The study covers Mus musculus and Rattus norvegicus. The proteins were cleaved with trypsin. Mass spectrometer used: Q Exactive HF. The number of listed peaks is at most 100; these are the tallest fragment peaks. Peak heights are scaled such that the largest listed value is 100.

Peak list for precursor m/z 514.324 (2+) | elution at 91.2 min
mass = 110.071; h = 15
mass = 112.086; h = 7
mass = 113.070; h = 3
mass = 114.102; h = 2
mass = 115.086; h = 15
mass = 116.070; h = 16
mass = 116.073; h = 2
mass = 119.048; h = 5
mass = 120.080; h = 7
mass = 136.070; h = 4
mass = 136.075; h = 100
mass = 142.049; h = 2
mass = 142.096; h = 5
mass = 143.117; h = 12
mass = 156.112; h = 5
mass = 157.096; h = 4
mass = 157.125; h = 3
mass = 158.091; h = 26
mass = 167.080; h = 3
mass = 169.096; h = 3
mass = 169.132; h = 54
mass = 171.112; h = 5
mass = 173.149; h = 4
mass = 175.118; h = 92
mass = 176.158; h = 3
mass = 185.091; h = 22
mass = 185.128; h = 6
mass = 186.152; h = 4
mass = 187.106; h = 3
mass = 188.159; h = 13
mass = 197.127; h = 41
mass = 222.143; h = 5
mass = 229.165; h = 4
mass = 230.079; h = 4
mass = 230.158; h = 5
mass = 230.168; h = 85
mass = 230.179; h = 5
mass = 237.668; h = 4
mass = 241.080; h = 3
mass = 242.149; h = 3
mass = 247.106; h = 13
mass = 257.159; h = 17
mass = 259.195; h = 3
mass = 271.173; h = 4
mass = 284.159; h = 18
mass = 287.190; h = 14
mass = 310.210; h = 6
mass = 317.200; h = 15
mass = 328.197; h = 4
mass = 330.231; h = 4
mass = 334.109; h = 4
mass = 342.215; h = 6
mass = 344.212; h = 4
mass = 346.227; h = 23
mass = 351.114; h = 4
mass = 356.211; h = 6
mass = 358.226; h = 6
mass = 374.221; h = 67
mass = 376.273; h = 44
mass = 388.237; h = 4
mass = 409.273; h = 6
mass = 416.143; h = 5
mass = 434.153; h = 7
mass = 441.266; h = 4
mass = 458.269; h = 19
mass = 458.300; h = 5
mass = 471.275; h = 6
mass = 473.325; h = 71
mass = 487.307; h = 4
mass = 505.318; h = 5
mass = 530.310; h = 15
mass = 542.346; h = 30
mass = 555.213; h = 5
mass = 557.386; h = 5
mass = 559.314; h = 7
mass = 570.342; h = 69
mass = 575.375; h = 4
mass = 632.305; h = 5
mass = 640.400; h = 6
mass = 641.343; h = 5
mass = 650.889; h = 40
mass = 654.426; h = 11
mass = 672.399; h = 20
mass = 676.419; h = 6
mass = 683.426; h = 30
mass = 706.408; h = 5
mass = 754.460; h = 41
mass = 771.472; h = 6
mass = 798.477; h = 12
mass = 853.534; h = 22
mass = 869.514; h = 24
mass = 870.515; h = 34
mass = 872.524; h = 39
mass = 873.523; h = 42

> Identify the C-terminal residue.
That is arginine (R).

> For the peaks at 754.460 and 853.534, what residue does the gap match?
The gap comes to 99.074. The residue that fits is valine (V), residue mass 99.068.

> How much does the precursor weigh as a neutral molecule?
From (m/z − 1.00728) × 2 we get 1026.633 Da.

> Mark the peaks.
175.118 [y1]; 654.426 [y6]; 287.190 [b1]; 374.221 [b2]; 471.275 [b3]; 570.342 [b4]; 683.426 [b5]; 754.460 [b6]; 853.534 [b7]; 158.091 [y1-17]; 257.159 [y2-17]; 328.197 [y3-17]; 356.211 [b2-18]; 259.195 [a1]; 346.227 [a2]; 542.346 [a4]; 505.318 [precursor-18^2]; 284.159 [int SPV]; 310.210 [int PVL]; 112.086 [imm R-17]; 230.168 [whole tag]

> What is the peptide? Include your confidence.
(tmt)-GSPVLAVR, 99%

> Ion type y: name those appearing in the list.
y1 and y6.

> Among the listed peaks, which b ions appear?
b1, b2, b3, b4, b5, b6 and b7.

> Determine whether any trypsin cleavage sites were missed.
None were missed.

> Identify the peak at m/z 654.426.
The ion at m/z 654.426 is y6, corresponding to the last 6 residues (PVLAVR), charge 1+.